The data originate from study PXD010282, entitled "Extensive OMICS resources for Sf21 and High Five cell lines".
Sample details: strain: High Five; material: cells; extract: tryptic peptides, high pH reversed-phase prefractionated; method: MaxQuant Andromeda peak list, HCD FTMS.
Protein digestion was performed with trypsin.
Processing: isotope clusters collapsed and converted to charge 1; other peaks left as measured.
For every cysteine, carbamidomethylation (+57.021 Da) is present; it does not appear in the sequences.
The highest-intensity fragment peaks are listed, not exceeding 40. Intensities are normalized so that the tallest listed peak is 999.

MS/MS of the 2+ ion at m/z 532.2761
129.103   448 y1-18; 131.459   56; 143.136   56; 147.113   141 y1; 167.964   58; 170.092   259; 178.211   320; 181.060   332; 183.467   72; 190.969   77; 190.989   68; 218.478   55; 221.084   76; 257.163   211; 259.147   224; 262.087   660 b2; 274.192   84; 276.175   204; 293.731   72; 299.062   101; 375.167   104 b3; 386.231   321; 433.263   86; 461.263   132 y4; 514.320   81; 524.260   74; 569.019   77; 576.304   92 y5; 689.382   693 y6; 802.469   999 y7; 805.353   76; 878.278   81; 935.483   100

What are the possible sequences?
NM[Oxidation]LLDDAKK
Confidence: very high
Other candidates: n/a

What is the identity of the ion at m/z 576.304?
That's y5 at m/z 576.304, in other words the last 5 residues (DDAKK), charge 1+.

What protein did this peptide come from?
Uncharacterized protein C7orf50 homolog (LOC113496818, A0A7E5VUF9, Trichoplusia ni), residues 177 to 185.